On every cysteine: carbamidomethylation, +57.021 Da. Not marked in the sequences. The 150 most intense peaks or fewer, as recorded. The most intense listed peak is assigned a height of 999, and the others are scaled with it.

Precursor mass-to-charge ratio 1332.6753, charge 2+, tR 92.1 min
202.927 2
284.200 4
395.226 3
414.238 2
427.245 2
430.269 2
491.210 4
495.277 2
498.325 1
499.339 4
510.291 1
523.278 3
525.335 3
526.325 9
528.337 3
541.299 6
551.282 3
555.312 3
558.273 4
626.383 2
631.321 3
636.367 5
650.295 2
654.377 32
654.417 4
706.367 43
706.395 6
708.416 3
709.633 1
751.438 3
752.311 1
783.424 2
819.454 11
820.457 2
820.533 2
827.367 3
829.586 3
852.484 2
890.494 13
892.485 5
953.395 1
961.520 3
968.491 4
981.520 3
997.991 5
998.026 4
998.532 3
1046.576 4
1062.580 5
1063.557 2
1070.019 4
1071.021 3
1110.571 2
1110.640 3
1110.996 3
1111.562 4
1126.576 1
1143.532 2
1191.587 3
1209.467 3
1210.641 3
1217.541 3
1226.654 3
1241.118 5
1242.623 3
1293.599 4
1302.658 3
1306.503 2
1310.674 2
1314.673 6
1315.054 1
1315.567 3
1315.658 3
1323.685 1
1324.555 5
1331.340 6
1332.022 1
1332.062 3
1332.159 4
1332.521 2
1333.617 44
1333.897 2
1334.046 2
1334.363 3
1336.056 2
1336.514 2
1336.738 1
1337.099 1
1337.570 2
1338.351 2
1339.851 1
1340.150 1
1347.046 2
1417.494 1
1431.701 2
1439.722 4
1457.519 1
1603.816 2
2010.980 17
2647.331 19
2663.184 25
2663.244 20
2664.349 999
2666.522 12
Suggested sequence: LAVEIQPTEEVTEYTAAITSETLR
Assignment confidence: 0.60
Assigned peaks: 706.367 y6 | 819.454 y7 +I | 890.494 y8 +A | 961.520 y9 +A | 1062.580 y10 +T | 2010.980 y18 | 1070.019 y19²⁺ +Q | 1126.576 y20²⁺ +I | 284.200 b3 +LAV | 526.325 b5 +EI | 654.377 b6 +Q | 751.438 b7 +P | 852.484 b8 +T | 981.520 b9 +E | 1110.571 b10 +E | 1310.674 b12 +VT | 1439.722 b13 +E | 395.226 b4-H2O | 636.367 b6-H2O | 498.325 a5 | 626.383 a6 | 1323.685 precursor-H2O²⁺ | 2664.349 precursor | 820.457 y7 isotope

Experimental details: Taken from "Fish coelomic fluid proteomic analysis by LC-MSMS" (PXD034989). Proteins were cut into peptides with trypsin. Acquisition was done on timsTOF Pro.